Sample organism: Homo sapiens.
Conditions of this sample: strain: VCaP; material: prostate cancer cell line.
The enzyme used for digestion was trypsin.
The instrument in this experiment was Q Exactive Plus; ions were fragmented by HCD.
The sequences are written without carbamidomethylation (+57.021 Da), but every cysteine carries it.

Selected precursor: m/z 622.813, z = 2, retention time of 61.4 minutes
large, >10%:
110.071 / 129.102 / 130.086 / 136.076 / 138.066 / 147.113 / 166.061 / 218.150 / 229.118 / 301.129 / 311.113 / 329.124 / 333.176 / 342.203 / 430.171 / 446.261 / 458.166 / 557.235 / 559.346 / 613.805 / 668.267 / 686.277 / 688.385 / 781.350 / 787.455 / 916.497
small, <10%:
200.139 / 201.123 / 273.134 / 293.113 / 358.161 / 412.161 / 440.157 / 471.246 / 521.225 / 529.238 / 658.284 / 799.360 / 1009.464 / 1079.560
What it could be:
1. (fo)-HYEVEILDAK | very likely
Formula: C56H85N13O19
Cleavages seen: 9 of 9
Source protein: Very-long-chain enoyl-CoA reductase (TECR, Q9NZ01)
Location: 3-12
Protein's organism: Homo sapiens
Stretches of unproven order: none
Fragment matches: 110.071: H immonium, 129.102: y1-H2O, 130.086: y1-NH3, 136.076: Y immonium, 138.066: a1, 147.113: y1, 166.061: b1, 200.139: y2-H2O, 201.123: y2-NH3, 218.150: y2, 229.118: int. EV, 293.113: int. YE, 301.129: a2, 311.113: b2-H2O, 329.124: b2, 333.176: y3, 342.203: int. VEI, 358.161: int. EVE, 430.171: a3, 440.157: b3-H2O, 446.261: y4, 458.166: b3, 471.246: int. EVEI, 521.225: int. YEVE, 529.238: a4, 557.235: b4, 559.346: y5, 613.805: precursor-H2O(2+), 658.284: a5, 668.267: b5-H2O, 686.277: b5, 688.385: y6, 781.350: b6-H2O, 787.455: y7, 799.360: b6, 916.497: y8, 1009.464: b8-H2O, 1079.560: y9